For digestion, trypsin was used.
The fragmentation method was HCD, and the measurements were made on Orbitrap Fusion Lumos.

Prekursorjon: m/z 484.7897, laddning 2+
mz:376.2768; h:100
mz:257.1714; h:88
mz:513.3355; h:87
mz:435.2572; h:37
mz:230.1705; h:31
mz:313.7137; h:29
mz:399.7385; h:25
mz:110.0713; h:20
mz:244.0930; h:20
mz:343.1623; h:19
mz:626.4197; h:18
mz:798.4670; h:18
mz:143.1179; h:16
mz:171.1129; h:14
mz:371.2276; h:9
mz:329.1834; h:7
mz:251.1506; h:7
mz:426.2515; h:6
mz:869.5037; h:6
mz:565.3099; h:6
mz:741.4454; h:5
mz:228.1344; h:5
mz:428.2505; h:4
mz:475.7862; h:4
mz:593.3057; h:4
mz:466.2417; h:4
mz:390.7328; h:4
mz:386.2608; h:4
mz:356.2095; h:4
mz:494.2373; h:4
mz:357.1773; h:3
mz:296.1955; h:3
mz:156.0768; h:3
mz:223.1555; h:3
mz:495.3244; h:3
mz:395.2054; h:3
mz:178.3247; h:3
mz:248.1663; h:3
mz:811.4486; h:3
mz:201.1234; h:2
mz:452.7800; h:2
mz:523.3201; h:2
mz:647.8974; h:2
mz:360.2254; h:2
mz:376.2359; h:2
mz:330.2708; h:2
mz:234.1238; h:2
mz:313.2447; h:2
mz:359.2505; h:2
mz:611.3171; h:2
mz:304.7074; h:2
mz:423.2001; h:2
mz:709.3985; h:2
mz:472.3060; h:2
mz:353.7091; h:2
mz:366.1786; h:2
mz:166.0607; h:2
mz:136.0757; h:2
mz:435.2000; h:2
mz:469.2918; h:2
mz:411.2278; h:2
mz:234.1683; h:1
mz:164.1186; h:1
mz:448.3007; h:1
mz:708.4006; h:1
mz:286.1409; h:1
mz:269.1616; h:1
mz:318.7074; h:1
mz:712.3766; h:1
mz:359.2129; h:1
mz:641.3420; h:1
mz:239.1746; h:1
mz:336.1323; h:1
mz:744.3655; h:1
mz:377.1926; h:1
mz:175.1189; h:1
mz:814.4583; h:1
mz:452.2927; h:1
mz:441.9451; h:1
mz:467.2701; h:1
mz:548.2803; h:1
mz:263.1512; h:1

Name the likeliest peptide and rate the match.
1. VAGDLHK(tmt)	near certain

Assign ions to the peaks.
{"110.0713": "H immonium", "143.1179": "a2", "171.1129": "b2", "223.1555": "LH-28 internal", "228.1344": "b3", "230.1705": "tag ion", "244.0930": "AGD internal", "251.1506": "LH internal", "286.1409": "GDL internal", "343.1623": "b4", "357.1773": "AGDL internal", "359.2505": "y1-17", "366.1786": "DLH internal", "371.2276": "y4^2+", "376.2768": "y1", "390.7328": "y5-18^2+", "399.7385": "y5^2+", "423.2001": "GDLH internal", "426.2515": "y6-18^2+", "435.2572": "y6^2+", "475.7862": "precursor-18^2+", "495.3244": "y2-18", "513.3355": "y2", "565.3099": "a6", "593.3057": "b6", "626.4197": "y3", "741.4454": "y4", "798.4670": "y5", "869.5037": "y6"}

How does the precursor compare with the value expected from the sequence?
The computed m/z is 484.7900; the error is therefore -0.5 ppm.

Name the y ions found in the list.
y1, y2, y3, y4, y5 and y6.

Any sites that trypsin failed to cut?
Missed sites: 0.